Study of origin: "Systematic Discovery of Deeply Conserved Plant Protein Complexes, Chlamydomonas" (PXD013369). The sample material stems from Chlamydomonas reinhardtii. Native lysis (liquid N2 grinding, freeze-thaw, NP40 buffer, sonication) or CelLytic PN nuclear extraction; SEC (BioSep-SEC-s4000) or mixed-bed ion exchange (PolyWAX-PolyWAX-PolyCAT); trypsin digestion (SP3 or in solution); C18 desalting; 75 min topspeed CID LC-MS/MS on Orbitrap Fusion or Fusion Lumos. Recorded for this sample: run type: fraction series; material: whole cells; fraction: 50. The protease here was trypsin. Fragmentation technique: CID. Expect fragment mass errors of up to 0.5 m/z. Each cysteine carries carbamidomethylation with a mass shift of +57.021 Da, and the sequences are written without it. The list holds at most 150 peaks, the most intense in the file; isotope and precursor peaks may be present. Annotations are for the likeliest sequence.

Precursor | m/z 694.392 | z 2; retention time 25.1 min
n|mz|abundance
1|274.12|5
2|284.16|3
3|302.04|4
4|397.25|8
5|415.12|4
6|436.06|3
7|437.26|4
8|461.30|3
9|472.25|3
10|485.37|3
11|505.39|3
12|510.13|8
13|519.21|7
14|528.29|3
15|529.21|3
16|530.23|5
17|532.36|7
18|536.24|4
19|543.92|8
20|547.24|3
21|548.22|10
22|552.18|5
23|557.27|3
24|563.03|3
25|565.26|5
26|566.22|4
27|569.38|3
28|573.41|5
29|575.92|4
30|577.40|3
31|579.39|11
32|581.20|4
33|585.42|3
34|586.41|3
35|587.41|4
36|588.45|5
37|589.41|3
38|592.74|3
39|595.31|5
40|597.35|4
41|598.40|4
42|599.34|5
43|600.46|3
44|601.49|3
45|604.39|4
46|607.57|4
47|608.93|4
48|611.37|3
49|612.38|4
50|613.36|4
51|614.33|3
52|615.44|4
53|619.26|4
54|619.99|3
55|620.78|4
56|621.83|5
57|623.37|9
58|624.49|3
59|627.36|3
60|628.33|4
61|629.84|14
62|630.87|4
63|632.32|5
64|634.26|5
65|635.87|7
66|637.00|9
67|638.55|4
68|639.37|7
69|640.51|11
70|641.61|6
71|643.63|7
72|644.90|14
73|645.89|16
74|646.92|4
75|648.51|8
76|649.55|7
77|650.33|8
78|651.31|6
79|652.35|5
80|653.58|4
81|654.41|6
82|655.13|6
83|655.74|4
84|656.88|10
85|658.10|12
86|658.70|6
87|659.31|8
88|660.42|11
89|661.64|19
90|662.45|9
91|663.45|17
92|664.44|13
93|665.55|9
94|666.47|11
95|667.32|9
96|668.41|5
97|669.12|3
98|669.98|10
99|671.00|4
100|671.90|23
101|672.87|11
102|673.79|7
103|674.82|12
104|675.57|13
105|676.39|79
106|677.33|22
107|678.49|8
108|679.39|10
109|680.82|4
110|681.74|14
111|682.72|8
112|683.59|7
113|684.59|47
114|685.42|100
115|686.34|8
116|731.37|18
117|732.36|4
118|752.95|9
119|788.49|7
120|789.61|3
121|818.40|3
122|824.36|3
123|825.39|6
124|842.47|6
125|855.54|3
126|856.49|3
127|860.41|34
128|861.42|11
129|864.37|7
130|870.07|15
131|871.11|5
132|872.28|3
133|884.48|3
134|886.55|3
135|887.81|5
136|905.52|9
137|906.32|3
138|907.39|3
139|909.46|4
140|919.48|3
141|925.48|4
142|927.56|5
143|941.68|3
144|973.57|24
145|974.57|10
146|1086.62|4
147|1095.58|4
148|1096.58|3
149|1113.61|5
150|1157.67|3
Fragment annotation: y4 at 461.30 | y5 at 532.36 | y6 at 660.42 | y7 at 731.37 | y8 at 860.41 | y9 at 973.57 | y10 at 1086.62 | y10^2 at 543.92 | y11 at 1157.67 | y11^2 at 579.39 | y12^2 at 629.84 | b3 at 302.04 | b4 at 415.12 | b5 at 528.29 | b8 at 856.49 | b9 at 927.56 | b11 at 1113.61 | b3-H2O at 284.16 | b4-H2O at 397.25 | b9-H2O at 909.46 | b11-H2O at 1095.58 | a3 at 274.12 | p-H2O^2 at 685.42 | y7+i at 732.36 | y8+i at 861.42 | y9+i at 974.57
What it could be: {"ETALLEAQASVKK": "99%"}
Theoretical neutral mass: 1386.7718 Da
Explained intensity: 26%
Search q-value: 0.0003
From protein: Uncharacterized protein (CHLRE_10g428050v5, A0A2K3D9M9)
Position in protein: 480-492
Species: Chlamydomonas reinhardtii
Observed mass: 1386.769 Da